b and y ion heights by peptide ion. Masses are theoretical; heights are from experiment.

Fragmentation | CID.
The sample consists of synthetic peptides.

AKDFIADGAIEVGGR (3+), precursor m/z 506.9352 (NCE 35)
517.273 <100.00> = y5
289.162 <83.35> = y3
388.230 <76.81> = y4
615.822 <69.82> = b12²⁺
630.357 <51.71> = y6
566.288 <43.77> = b11²⁺
315.682 <40.23> = y6²⁺
889.441 <34.94> = b9
660.333 <26.59> = y13²⁺
445.224 <23.06> = b9²⁺
575.319 <22.55> = b5
644.333 <20.92> = b13²⁺
646.356 <19.41> = b6
472.743 <19.23> = y10²⁺
437.225 <11.82> = y9²⁺
701.394 <11.05> = y7
761.383 <10.93> = b7
1002.525 <10.31> = b10
232.140 <9.67> = y2
462.235 <9.22> = b4
175.119 <8.83> = y1
379.711 <8.02> = y8²⁺
672.843 <8.01> = b14²⁺
259.140 <6.33> = y5²⁺
381.195 <6.18> = b7²⁺
288.163 <5.89> = b5²⁺
818.404 <5.70> = b8
200.139 <4.43> = b2
758.416 <4.41> = y8
724.381 <3.42> = y14²⁺
351.201 <3.30> = y7²⁺
409.706 <2.77> = b8²⁺
194.619 <2.47> = y4²⁺
315.166 <2.10> = b3
1131.568 <1.96> = b11
501.766 <1.88> = b10²⁺
158.087 <1.82> = b3²⁺
873.442 <1.33> = y9
944.480 <0.64> = y10
145.085 <0.10> = y3²⁺
1057.564 <0.10> = y11

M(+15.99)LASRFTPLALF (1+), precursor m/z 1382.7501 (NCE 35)
1217.671 <100.00> = b11
1235.715 <79.00> = y11
964.561 <22.42> = y8
1051.594 <20.78> = y9
1122.631 <16.78> = y10
1104.587 <12.02> = b10
1033.550 <11.43> = b9
560.344 <9.33> = y5
823.413 <8.76> = b7
661.392 <6.59> = y6
575.297 <5.30> = b5
808.460 <2.21> = y7
463.292 <0.76> = y4

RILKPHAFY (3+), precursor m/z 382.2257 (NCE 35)
482.298 <100.00> = b8²⁺
182.081 <15.80> = y1
408.764 <15.53> = b7²⁺
373.245 <6.54> = b6²⁺
329.150 <4.20> = y2
634.298 <2.48> = y5
400.187 <1.62> = y3
270.192 <1.56> = b2
511.371 <0.93> = b4
269.126 <0.60> = y4²⁺
317.653 <0.50> = y5²⁺
304.716 <0.45> = b5²⁺
256.189 <0.35> = b4²⁺
537.246 <0.35> = y4
438.242 <0.26> = y7²⁺
762.393 <0.10> = y6
192.142 <0.09> = b3²⁺
383.277 <0.08> = b3
745.483 <0.05> = b6
875.477 <0.02> = y7
608.424 <0.01> = b5

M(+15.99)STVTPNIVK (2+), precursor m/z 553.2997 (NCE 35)
536.238 <100.00> = b5
671.409 <42.36> = y6
860.418 <35.21> = b8
770.477 <31.47> = y7
871.525 <27.86> = y8
570.361 <27.44> = y5
959.487 <24.66> = b9
235.075 <18.21> = b2
246.181 <17.81> = y2
958.557 <8.95> = y9
435.191 <8.07> = b4
336.122 <7.12> = b3
336.208 <7.12> = y6²⁺
436.266 <4.97> = y8²⁺
479.782 <3.57> = y9²⁺
633.291 <2.82> = b6
359.265 <2.41> = y3
473.308 <1.82> = y4
747.334 <1.79> = b7
285.684 <0.79> = y5²⁺

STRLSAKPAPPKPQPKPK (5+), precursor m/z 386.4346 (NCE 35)
456.767 <100.00> = b9²⁺
460.290 <72.02> = y8²⁺
508.816 <64.75> = y9²⁺
347.716 <31.93> = y6²⁺
616.341 <24.62> = b6
395.577 <23.29> = y11³⁺
592.861 <21.47> = y11²⁺
694.425 <20.57> = y6
339.547 <18.27> = y9³⁺
469.313 <15.91> = y4
490.965 <14.34> = y14³⁺
337.198 <14.23> = b10³⁺
505.293 <10.30> = b10²⁺
244.166 <9.72> = y2
444.598 <8.92> = b13³⁺
458.272 <8.47> = b4
369.549 <8.40> = b11³⁺
544.335 <8.09> = y10²⁺
461.954 <8.01> = y13³⁺
372.261 <7.78> = y3
421.248 <7.62> = b8²⁺
412.247 <6.82> = b12³⁺
553.819 <6.67> = b11²⁺
545.304 <6.65> = b5
562.333 <6.37> = b16³⁺
345.188 <6.18> = b3
411.763 <6.12> = y7²⁺
304.847 <5.80> = b9³⁺
744.436 <5.55> = b7
528.659 <5.10> = y15³⁺
372.722 <4.94> = b7²⁺
519.635 <4.81> = b15³⁺
438.275 <4.22> = y12³⁺
487.284 <3.55> = b14³⁺
308.674 <2.92> = b6²⁺
594.684 <2.66> = b17³⁺
299.190 <2.65> = y5²⁺
281.168 <2.33> = b8³⁺
189.087 <2.27> = b2
307.196 <2.26> = y8³⁺
199.795 <2.11> = y5³⁺
273.156 <1.93> = b5²⁺
666.393 <1.55> = b13²⁺
235.160 <1.52> = y4²⁺
274.845 <1.29> = y7³⁺
229.640 <1.03> = b4²⁺
580.693 <1.00> = y16³⁺
232.146 <0.95> = y6³⁺
173.098 <0.92> = b3²⁺
147.113 <0.91> = y1
248.817 <0.77> = b7³⁺
597.372 <0.65> = y5
157.109 <0.59> = y4³⁺
792.485 <0.46> = y15²⁺
919.572 <0.39> = y8
912.526 <0.38> = b9
841.489 <0.37> = b8
614.375 <0.36> = y17³⁺
730.423 <0.36> = b14²⁺
921.060 <0.33> = y17²⁺
1016.625 <0.17> = y9
1106.632 <0.14> = b11
1009.579 <0.14> = b10
122.586 <0.08> = y2²⁺

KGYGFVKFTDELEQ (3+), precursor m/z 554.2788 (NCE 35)
757.880 <100.00> = b13²⁺
693.359 <28.32> = b12²⁺
636.817 <13.18> = b11²⁺
652.345 <5.41> = b6
572.295 <3.82> = b10²⁺
514.782 <3.56> = b9²⁺
276.119 <3.28> = y2
734.320 <1.75> = y6
766.867 <1.71> = y13²⁺
389.203 <1.62> = y3
633.273 <1.48> = y5
464.258 <1.21> = b8²⁺
518.246 <1.12> = y4
390.724 <1.00> = b7²⁺
881.389 <0.98> = y7
277.142 <0.48> = b5²⁺
628.314 <0.46> = y10²⁺
780.440 <0.30> = b7
349.187 <0.29> = b3
406.208 <0.21> = b4
1143.583 <0.11> = b10
927.509 <0.11> = b8
1009.484 <0.10> = y8
1028.556 <0.07> = b9
738.356 <0.06> = y12²⁺
326.676 <0.06> = b6²⁺
186.124 <0.05> = b2
1272.626 <0.02> = b11
554.780 <0.02> = y9²⁺
1255.620 <0.01> = y10
1385.710 <0.01> = b12
1108.552 <0.01> = y9

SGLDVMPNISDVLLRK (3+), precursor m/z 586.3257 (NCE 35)
750.416 <100.00> = y13²⁺
643.368 <45.17> = y11²⁺
577.848 <31.15> = y10²⁺
692.903 <29.86> = y12²⁺
472.240 <12.15> = b5
472.300 <12.15> = y8²⁺
806.958 <11.15> = y14²⁺
373.172 <9.37> = b4
258.145 <4.66> = b3
603.281 <3.62> = b6
835.469 <2.62> = y15²⁺
529.322 <1.61> = y9²⁺
529.382 <1.61> = y4
628.450 <1.03> = y5
314.729 <0.41> = y5²⁺
805.932 <0.39> = b15²⁺
416.298 <0.30> = y3
743.477 <0.27> = y6
700.333 <0.24> = b7
372.242 <0.22> = y6²⁺
415.758 <0.22> = y7²⁺
927.460 <0.18> = b9
830.509 <0.14> = y7
1129.519 <0.12> = b11
943.594 <0.08> = y8
1228.588 <0.06> = b12
1154.689 <0.06> = y10
1057.636 <0.05> = y9
1341.672 <0.05> = b13

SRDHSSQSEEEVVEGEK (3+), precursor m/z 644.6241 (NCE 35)
686.292 <100.00> = b12²⁺
918.441 <95.36> = y8
507.715 <89.94> = b9²⁺
789.399 <82.03> = y7
561.288 <77.25> = y5
572.237 <61.52> = b10²⁺
399.678 <57.08> = b7²⁺
1134.516 <52.20> = y10
660.356 <51.86> = y6
735.826 <49.10> = b13²⁺
496.226 <46.41> = b4
893.380 <45.97> = b16²⁺
462.219 <40.75> = y4
1047.484 <35.11> = y9
443.194 <33.28> = b8²⁺
333.177 <32.37> = y3
798.349 <32.23> = b7
800.348 <30.08> = b14²⁺
636.758 <23.60> = b11²⁺
583.258 <23.01> = b5
670.290 <22.05> = b6
292.133 <15.06> = b5²⁺
359.167 <12.34> = b3
335.649 <11.91> = b6²⁺
885.381 <10.53> = b8
1014.424 <9.52> = b9
248.617 <7.73> = b4²⁺
787.352 <7.53> = y14²⁺
718.823 <5.84> = y13²⁺
828.858 <5.21> = b15²⁺
1262.575 <5.08> = y11
844.866 <4.78> = y15²⁺
631.791 <3.58> = y11²⁺
1143.466 <3.49> = b10
1349.607 <3.33> = y12
675.307 <3.31> = y12²⁺
244.140 <3.28> = b2
567.762 <2.58> = y10²⁺
276.155 <2.50> = y2
459.724 <2.34> = y8²⁺
1272.509 <2.03> = b11
1436.639 <1.36> = y13
1371.577 <1.34> = b12
524.246 <1.24> = y9²⁺
330.682 <0.76> = y6²⁺
281.148 <0.74> = y5²⁺
395.203 <0.38> = y7²⁺
922.917 <0.12> = y16²⁺

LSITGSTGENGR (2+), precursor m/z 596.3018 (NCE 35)
777.349 <100.00> = y8
878.396 <92.38> = y9
496.244 <71.68> = y10²⁺
532.247 <48.32> = y5
720.327 <37.72> = y7
633.295 <34.67> = y6
415.255 <28.25> = b4
991.480 <11.47> = y10
346.183 <11.23> = y3
475.226 <10.55> = y4
439.702 <9.63> = y9²⁺
539.760 <8.47> = y11²⁺
472.277 <5.93> = b5
201.123 <5.51> = b2
660.356 <4.91> = b7
559.309 <4.39> = b6
1078.512 <4.32> = y11
846.420 <3.61> = b9
314.207 <3.01> = b3
717.378 <2.48> = b8
960.463 <2.41> = b10
232.140 <2.29> = y2
1017.485 <0.99> = b11
389.178 <0.93> = y8²⁺
360.667 <0.34> = y7²⁺
175.119 <0.33> = y1

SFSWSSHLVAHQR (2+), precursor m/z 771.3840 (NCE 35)
610.342 <100.00> = y5
610.818 <100.00> = y10²⁺
511.274 <87.35> = y4
1031.495 <66.02> = b9
654.334 <61.62> = y11²⁺
1034.549 <55.96> = y9
723.426 <54.69> = y6
860.485 <48.41> = y7
932.426 <45.26> = b8
947.517 <39.50> = y8
440.236 <33.35> = y3
1102.532 <28.59> = b10
819.342 <17.32> = b7
1239.591 <15.26> = b11
1367.649 <11.96> = b12
727.868 <9.64> = y12²⁺
1220.628 <8.41> = y10
303.178 <8.21> = y2
517.778 <6.43> = y9²⁺
1307.660 <5.89> = y11
430.746 <5.15> = y7²⁺
684.328 <4.20> = b12²⁺
322.140 <3.76> = b3
474.262 <3.43> = y8²⁺
595.251 <2.71> = b5
620.299 <2.63> = b11²⁺
682.283 <1.79> = b6
508.219 <1.56> = b4
235.108 <1.22> = b2
362.217 <0.75> = y6²⁺
410.175 <0.63> = b7²⁺
516.251 <0.36> = b9²⁺

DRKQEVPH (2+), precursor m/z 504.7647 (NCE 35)
447.251 <100.00> = y7²⁺
156.077 <41.70> = y1
853.453 <32.81> = b7
481.241 <30.93> = y4
657.331 <18.92> = b5
427.230 <15.48> = b7²⁺
609.299 <11.20> = y5
352.198 <9.51> = y3
253.130 <8.11> = y2
756.400 <6.95> = b6
400.230 <6.52> = b3
737.394 <6.51> = y6
369.201 <6.19> = y6²⁺
329.169 <5.90> = b5²⁺
528.289 <5.69> = b4
241.124 <3.21> = y4²⁺
272.135 <3.02> = b2
305.153 <2.55> = y5²⁺
893.495 <0.39> = y7